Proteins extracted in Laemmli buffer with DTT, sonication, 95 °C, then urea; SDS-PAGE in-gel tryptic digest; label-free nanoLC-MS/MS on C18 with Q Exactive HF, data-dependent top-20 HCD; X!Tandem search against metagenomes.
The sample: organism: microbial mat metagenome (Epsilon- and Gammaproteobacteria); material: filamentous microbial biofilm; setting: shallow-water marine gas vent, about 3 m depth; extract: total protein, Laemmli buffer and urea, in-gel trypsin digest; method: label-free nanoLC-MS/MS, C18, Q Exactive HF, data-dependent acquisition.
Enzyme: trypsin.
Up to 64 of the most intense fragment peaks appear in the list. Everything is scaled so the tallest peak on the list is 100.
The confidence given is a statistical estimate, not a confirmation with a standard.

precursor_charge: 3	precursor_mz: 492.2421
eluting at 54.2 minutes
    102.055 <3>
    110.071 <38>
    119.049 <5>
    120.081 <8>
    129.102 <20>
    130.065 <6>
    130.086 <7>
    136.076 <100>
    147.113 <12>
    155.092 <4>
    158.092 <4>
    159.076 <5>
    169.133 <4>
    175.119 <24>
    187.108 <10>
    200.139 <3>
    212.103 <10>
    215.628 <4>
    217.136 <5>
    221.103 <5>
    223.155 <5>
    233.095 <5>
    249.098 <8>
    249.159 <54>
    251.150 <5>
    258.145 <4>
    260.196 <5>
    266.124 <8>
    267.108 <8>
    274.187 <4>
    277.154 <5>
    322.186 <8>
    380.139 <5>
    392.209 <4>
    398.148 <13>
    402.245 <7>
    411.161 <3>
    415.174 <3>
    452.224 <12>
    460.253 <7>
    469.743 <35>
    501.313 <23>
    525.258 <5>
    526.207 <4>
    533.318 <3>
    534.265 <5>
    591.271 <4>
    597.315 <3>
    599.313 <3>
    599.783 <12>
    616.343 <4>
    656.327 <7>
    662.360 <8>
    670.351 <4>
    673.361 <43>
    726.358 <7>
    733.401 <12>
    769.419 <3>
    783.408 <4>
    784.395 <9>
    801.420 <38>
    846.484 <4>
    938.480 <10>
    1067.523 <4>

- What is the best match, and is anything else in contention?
  YIMEHQGDVQVR 99%

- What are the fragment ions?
  175.119: y1
274.187: y2
402.245: y3
501.313: y4
616.343: y5
673.361: y6
801.420: y7
938.480: y8
469.743: y8^2+
1067.523: y9
534.265: y9^2+
599.783: y10^2+
656.327: y11^2+
277.154: b2
158.092: y1-NH3
599.313: y5-NH3
783.408: y7-H2O
784.395: y7-NH3
392.209: y7-H2O^2+
525.258: y9-H2O^2+
591.271: y10-NH3^2+
249.159: a2
249.098: internal-EH-H2O
266.124: internal-HQ
267.108: internal-EH
380.139: internal-MEH-H2O
398.148: internal-MEH
526.207: internal-MEHQ
102.055: immonium E
110.071: immonium H
136.076: immonium Y

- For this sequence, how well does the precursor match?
  The m/z calculates to 492.2418, so the error is +0.7 ppm.

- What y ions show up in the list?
  y1, y2, y3, y4, y5, y6, y7, y8, y9, y10 and y11.

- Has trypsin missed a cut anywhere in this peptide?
  None.